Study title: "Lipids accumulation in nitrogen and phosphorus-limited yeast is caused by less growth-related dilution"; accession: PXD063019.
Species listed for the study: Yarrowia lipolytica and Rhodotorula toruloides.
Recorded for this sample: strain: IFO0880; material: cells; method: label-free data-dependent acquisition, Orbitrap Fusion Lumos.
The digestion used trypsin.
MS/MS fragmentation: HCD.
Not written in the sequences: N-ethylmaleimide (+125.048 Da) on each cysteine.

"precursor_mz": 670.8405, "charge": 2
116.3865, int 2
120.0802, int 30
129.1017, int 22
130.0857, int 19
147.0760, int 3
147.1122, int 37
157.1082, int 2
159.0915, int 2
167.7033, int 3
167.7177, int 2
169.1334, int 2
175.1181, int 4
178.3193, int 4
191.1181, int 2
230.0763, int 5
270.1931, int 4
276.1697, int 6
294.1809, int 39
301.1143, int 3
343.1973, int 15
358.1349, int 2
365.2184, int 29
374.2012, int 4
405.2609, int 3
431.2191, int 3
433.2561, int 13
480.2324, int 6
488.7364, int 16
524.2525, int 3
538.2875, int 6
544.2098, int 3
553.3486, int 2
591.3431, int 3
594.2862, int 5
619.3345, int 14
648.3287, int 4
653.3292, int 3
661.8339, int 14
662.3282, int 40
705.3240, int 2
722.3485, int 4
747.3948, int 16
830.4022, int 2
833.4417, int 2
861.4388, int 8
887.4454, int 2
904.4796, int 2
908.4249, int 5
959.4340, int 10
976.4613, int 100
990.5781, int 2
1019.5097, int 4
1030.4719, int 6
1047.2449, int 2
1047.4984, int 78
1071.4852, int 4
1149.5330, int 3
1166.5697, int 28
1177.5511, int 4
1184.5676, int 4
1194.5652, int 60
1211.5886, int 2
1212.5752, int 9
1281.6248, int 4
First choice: RLYWQNDAFK, probability 0.99
Molecular formula: C63H89N17O16 | Precursor error: -0.7 ppm | Observed mass: 1339.666 Da
Fragment ions: [(120.0802, "imm. F"), (129.1017, "y1-H2O+"), (130.0857, "y1-NH3+"), (147.1122, "y1+"), (159.0915, "imm. W"), (230.0763, "internal-ND"), (270.1931, "b2+"), (276.1697, "y2-H2O+"), (294.1809, "y2+"), (301.1143, "internal-NDA"), (358.1349, "internal-QND"), (365.2184, "y3+"), (374.2012, "b5++"), (405.2609, "a3+"), (431.2191, "b6++"), (433.2561, "b3+"), (488.7364, "b7++"), (524.2525, "b8++"), (591.3431, "a4+"), (594.2862, "y5+"), (619.3345, "b4+"), (661.8339, "precursor-H2O++"), (662.3282, "precursor-NH3++"), (705.3240, "y6-NH3+"), (722.3485, "y6+"), (747.3948, "b5+"), (833.4417, "a6+"), (861.4388, "b6+"), (908.4249, "y7+"), (959.4340, "b7-NH3+"), (976.4613, "b7+"), (1019.5097, "a8+"), (1030.4719, "b8-NH3+"), (1047.4984, "b8+"), (1071.4852, "y8+"), (1166.5697, "y9-H2O+"), (1177.5511, "b9-NH3+"), (1184.5676, "y9+"), (1194.5652, "b9+")]